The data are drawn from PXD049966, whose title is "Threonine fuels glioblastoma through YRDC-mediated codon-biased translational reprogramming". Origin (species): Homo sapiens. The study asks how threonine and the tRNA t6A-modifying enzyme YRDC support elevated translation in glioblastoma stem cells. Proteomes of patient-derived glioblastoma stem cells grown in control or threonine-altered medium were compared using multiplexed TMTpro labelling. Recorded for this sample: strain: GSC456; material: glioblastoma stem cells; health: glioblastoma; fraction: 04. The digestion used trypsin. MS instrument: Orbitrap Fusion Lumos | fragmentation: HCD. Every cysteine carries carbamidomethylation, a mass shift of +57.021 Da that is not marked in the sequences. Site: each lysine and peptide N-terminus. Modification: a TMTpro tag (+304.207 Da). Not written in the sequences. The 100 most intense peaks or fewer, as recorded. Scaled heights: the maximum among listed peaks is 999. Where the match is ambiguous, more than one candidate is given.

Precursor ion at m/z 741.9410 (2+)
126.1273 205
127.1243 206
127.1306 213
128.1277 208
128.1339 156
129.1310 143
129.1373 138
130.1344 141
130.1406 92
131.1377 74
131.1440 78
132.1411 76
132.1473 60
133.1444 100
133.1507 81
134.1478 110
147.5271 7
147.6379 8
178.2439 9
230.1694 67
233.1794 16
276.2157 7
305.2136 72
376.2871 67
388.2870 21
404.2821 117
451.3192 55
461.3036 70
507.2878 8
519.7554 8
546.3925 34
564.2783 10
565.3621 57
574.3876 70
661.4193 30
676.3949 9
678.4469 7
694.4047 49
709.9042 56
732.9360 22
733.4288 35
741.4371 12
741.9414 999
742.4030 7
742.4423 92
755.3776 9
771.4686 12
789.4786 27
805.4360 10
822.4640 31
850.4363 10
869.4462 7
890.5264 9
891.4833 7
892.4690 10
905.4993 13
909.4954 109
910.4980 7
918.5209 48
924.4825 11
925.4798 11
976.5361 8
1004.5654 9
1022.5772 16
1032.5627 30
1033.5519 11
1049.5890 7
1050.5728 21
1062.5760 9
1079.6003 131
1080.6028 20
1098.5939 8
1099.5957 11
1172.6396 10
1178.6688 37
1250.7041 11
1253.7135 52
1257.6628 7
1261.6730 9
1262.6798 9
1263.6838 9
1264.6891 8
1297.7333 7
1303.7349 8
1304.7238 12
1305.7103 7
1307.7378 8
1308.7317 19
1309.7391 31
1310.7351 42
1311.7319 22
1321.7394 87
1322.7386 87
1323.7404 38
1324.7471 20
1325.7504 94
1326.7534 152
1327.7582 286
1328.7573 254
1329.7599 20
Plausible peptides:
  VGISQENK, probability 99%
Mods: only the fixed ones; Chemical formula: C52[13C]14H113N13[15N]4O20; Share of listed intensity explained: 72%; Backbone bonds with an ion: 7 of 7; Taxon: Homo sapiens
Fragment annotation:
  741.9414 parent^2
  127.1306 tag reporter
  128.1277 tag reporter
  127.1243 tag reporter
  126.1273 tag reporter
  128.1339 tag reporter
  129.1310 tag reporter
  130.1344 tag reporter
  129.1373 tag reporter
  1079.6003 y7
  404.2821 b1
  134.1478 tag reporter
  909.4954 y5
  133.1444 tag reporter
  130.1406 tag reporter
  742.4423 parent^2 M+1
  133.1507 tag reporter
  131.1440 tag reporter
  132.1411 tag reporter
  131.1377 tag reporter
  305.2136 intact tag
  461.3036 b2
  574.3876 b3
  376.2871 a1
  132.1473 tag reporter
  565.3621 y2
  451.3192 y1
  694.4047 y3
  918.5209 b6
  733.4288 parent-NH3^2
  546.3925 a3
  822.4640 y4
  661.4193 b4
  1032.5627 b7
  789.4786 b5
  732.9360 parent-H2O^2
  1080.6028 y7 M+1
  1022.5772 y6
  771.4686 b5-H2O
  892.4690 y5-NH3
  805.4360 y4-NH3
  1004.5654 y6-H2O
  890.5264 a6
  676.3949 y3-H2O
  1062.5760 y7-NH3
  891.4833 y5-H2O
  910.4980 y5 M+1